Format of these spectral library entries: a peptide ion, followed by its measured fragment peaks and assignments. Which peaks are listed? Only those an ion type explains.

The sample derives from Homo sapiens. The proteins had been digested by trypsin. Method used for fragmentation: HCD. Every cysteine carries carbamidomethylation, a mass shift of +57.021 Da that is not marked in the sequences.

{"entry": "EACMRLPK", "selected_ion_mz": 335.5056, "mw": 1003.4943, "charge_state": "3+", "moz": [102.056,129.103,130.087,133.043,147.113,183.077,226.155,244.166,257.179,288.150,322.700,343.108,394.202,401.234,402.715,438.233,448.180,513.352,561.263,630.250,644.393], "abundance": [16,97,25,85,35,46,21,54,18,18,87,37,30,27,100,29,19,13,29,17,17], "ion": ["a1","y1-H2O","y1-NH3","C(cam) immonium","y1","b2-H2O","y2-H2O","y2","y4++","internal MR","y5++","b3-H2O","y6-NH3++","internal MRL","y6++","y7++","internal CMR","y4","internal CMRL","b5-H2O","y5"]}
Confidence in the match: 0.99

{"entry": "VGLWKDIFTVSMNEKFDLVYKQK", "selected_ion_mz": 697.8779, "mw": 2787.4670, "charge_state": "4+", "moz": [120.082,129.103,136.077,159.092,173.129,201.124,257.163,258.146,275.172,292.166,403.267,420.225,456.262,566.332,665.405,706.386,771.908,778.484,812.471,815.422,864.962,893.509,915.484,959.541,1040.576,1042.588,1060.591], "abundance": [81,72,9,41,29,25,35,46,25,28,24,8,19,75,26,29,26,29,43,100,30,26,26,20,36,28,22], "ion": ["F immonium","a2","Y immonium","W immonium","internal TV-CO","internal TV","y2-H2O","y2-NH3","y2","internal YK","y3","internal YKQ","b4","y4","y5","y11++","y12++","y6","b7","y13++","y14++","y7","y15++","b8","y8","b9-H2O","b9"]}
Confidence in the match: 0.99